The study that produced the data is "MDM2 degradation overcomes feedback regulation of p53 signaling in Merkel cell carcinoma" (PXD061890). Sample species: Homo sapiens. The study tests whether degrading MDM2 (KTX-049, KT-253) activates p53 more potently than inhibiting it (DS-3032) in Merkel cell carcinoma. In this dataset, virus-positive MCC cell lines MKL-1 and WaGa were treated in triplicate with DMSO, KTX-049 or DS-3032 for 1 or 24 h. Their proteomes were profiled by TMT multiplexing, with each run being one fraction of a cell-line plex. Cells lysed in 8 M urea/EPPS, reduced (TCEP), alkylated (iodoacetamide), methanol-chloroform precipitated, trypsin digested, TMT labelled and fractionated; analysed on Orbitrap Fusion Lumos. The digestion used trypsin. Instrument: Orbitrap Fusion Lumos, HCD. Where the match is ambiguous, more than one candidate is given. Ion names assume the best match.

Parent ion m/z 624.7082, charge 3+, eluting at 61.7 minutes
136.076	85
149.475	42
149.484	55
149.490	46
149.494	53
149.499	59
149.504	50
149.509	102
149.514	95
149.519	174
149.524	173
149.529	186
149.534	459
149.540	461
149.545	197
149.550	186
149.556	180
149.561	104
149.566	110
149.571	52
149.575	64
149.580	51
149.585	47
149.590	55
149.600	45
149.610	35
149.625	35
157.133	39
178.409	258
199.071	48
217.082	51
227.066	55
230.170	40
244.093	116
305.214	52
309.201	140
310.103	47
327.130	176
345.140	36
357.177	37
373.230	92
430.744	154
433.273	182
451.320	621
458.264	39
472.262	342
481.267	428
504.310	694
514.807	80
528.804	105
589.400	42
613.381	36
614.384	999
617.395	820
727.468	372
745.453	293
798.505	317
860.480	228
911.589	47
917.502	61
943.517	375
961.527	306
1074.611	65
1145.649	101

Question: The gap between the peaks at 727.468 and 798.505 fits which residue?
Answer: Subtraction gives 71.037, which matches the residue mass of alanine (A) (71.037).

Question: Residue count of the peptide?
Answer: Its length is 11 residues.

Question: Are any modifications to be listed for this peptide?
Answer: Modified: yes (a TMTpro tag on the N-terminus and a TMTpro tag on K11).

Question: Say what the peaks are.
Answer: 451.32 [y1 +K[TMTpro]]; 614.38 [y2 +Y]; 727.47 [y3 +L]; 798.51 [y4 +A]; 911.59 [y5 +L]; 433.27 [b1 +[TMTpro]-Q]; 504.31 [b2 +A]; 617.40 [b3 +L]; 745.45 [b4 +Q]; 860.48 [b5 +D]; 961.53 [b6 +T]; 1074.61 [b7 +L]; 1145.65 [b8 +A]; 943.52 [b6-H2O]; 589.40 [a3]; 199.07 [int DT-H2O]; 217.08 [int DT]; 244.09 [int QD]; 327.13 [int QDT-H2O]; 345.14 [int QDT]; 357.18 [int LQD]; 136.08 [immonium Y]; 305.21 [tag ion]

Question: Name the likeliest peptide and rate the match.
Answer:
1. [TMTpro]-QALQDTLALYK[TMTpro] (99%)

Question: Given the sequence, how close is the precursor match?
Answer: Theoretical m/z 624.7077; mass error +0.8 ppm.

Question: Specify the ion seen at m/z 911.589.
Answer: Assignment for m/z 911.589: y5, i.e. the last 5 residues (LALYK), charge 1+.

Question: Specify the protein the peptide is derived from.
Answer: Spectrin beta chain, non-erythrocytic 1 (SPTBN1, Q01082), residues 843 to 853.

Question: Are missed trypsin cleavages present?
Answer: Count: 0.